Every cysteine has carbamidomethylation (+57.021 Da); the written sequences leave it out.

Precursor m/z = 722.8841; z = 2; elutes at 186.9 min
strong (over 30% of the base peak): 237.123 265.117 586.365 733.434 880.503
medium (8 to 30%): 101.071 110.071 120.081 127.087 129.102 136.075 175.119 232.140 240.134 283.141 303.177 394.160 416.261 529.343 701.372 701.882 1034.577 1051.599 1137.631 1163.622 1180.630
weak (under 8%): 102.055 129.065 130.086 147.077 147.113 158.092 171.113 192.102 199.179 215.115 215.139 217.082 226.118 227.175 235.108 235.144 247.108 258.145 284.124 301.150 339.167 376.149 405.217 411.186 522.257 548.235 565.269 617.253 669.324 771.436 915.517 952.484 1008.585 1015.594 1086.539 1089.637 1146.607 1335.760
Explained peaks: y1 at 175.12 | y2 at 232.14 | y3 at 303.18 | y4 at 416.26 | y5 at 529.34 | y6 at 586.37 | y7 at 733.43 | y8 at 880.50 | y9 at 1051.60 | b2 at 265.12 | b3 at 394.16 | y1-NH3 at 158.09 | y2-NH3 at 215.12 | y9-NH3 at 1034.58 | y10-NH3 at 1163.62 | b2-H2O at 247.11 | b3-H2O at 376.15 | b4-NH3 at 548.24 | a2 at 237.12 | internal AG-CO at 101.07 | internal AG at 129.07 | internal GL at 171.11 | internal LL-CO at 199.18 | internal LL at 227.18 | internal EK(+43.01)-H2O at 283.14 | internal EK(+43.01) at 301.15 | imm E at 102.06 | imm F at 120.08 | imm Y at 136.08
Assignment: TYEK(+43.01)FFGLLAGR, 99%
Modified residues: carbamylation on K4
Protein's organism: Homo sapiens
Neutral mass: 1443.754 Da

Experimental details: Sample species: Homo sapiens. Conditions of this sample: strain: LoVo. The proteins had been digested by trypsin. Spectra were acquired by HCD fragmentation.